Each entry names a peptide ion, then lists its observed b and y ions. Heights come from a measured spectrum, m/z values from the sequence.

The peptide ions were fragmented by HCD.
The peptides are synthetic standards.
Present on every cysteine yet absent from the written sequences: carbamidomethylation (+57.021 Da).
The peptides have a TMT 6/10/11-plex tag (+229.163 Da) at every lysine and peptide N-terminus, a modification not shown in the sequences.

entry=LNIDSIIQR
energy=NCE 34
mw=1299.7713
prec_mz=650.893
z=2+
       peak_mz    Intensity %     Annotation
--------------------------------------------
       175.119             42             y1
       303.178              7             y2
       343.254             29             b1
       416.262              4             y3
       457.297             14             b2
       529.346              3             y4
       570.381              7             b3
       616.378            100             y5
       685.408             79             b4
       731.405             10             y6
       772.440             30             b5
       844.489              8             y7
       885.524             39             b6
       958.532             31             y8
       998.608             24             b7
      1126.667             14             b8

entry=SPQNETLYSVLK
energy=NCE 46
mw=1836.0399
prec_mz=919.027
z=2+
       peak_mz    Intensity %     Annotation
--------------------------------------------
       317.202            100             b1
       376.276             78             y1
       414.255              3             b2
       489.360             47             y2
       542.314             26             b3
       588.428             14             y3
       656.357             26             b4
       675.460             22             y4
       785.399             38             b5
       838.524             12             y5
       886.447             29             b6
       951.608              3             y6
       999.531             10             b7
      1052.655              2             y7
      1162.594              4             b8
      1249.626              2             b9

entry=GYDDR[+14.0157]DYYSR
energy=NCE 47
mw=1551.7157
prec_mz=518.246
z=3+
       peak_mz    Intensity %     Annotation
--------------------------------------------
       175.119            100             y1
       262.151             36             y2
       287.192             46             b1
       425.214             41             y3
       425.716              5         b5(2+)
       437.214             39         y6(2+)
       450.255             31             b2
       483.230             16         b6(2+)
       494.728             35         y7(2+)
       552.241              7         y8(2+)
       565.282             61             b3
       588.278             42             y4
       680.309             21             b4
       703.305             24             y5

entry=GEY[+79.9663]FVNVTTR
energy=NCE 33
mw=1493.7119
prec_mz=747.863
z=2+
       peak_mz    Intensity %     Annotation
--------------------------------------------
       175.119            100             y1
       276.167             29             y2
       287.192             32             b1
       377.214             59             y3
       416.234             40             b2
       476.283             31             y4
       590.326             34             y5
       659.264             20             b3
       689.394             16             y6
       806.332             41             b4
       836.462             12             y7
       905.401             41             b5
      1019.444             58             b6
      1079.492             19             y8
      1118.512             38             b7
      1208.535              8             y9
      1219.560              6             b8
      1320.607             20             b9

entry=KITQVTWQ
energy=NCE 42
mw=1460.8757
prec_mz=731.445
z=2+
       peak_mz    Intensity %     Annotation
--------------------------------------------
       147.076             24             y1
       333.156              8             y2
       465.313            100         b4(2+)
       514.847             29         b5(2+)
       565.371             11         b6(2+)
       587.428             24             b1
       700.512              8             b2
       801.560              8             b3
       929.618             18             b4
      1028.687              5             b5
      1129.734              2             b6

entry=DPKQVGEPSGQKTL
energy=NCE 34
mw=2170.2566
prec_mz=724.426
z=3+
       peak_mz    Intensity %     Annotation
--------------------------------------------
       233.150              1             y2
       345.197            100             b1
       400.258             10         b3(2+)
       464.287             41         b4(2+)
       480.290             17         y7(2+)
       513.821             29         b5(2+)
       542.332             21         b6(2+)
       590.407             10             y3
       606.853             69         b7(2+)
       655.379              6         b8(2+)
       698.895              5         b9(2+)
       775.488              8             y5
       791.435              3        b11(2+)
       799.508              1             b3
       862.520              6             y6
       914.041             34        y13(2+)
       927.566              3             b4
       959.572             29             y7
      1026.635              1             b5
      1083.656              1             b6
      1088.615              2             y8
      1145.636             10             y9
      1212.699              5             b7
      1244.705              3            y10
      1372.763              1            y11

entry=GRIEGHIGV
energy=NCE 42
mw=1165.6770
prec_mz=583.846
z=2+
       peak_mz    Intensity %     Annotation
--------------------------------------------
       118.086              2             y1
       175.108              7             y2
       287.192              3             b1
       288.192              3             y3
       343.213             18         b4(2+)
       371.724             24         b5(2+)
       425.251              4             y4
       440.254            100         b6(2+)
       440.754             56         y8(2+)
       443.293              9             b2
       482.272              2             y5
       496.796             10         b7(2+)
       525.306             11         b8(2+)
       556.377              2             b3
       685.419             10             b4
       724.399              3             y7
       742.441             19             b5
       879.500             18             b6
       880.500             11             y8

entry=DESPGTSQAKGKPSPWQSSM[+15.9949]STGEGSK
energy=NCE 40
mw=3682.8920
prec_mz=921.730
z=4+
       peak_mz    Intensity %     Annotation
--------------------------------------------
       345.197             41             b1
       376.276             41             y1
       463.308             22             y2
       474.240             50             b2
       520.329            100             y3
       561.272             51             b3
       625.358             29        b12(3+)
       649.372             25             y4
       686.719             27        b14(3+)
       706.393             87             y5
       715.346             12             b5
       719.070              6        b15(3+)
       730.393             17        b10(2+)
       758.904             10        b11(2+)
       781.097             25        b16(3+)
       807.441             49             y6
       816.394             13             b6
       823.783             30        b17(3+)
       852.794             18        b18(3+)
       861.467              5        y18(3+)
       881.804             16        b19(3+)
       894.473             63             y7
       903.426             15             b7
       937.533             37        b12(2+)
      1029.575             14        b14(2+)
      1031.484             14             b8
      1102.521             12             b9
      1103.548             10        b26(3+)
      1171.141              6        b16(2+)
      1215.572              6            y10
      1235.171              6        b17(2+)
      1459.779              6            b10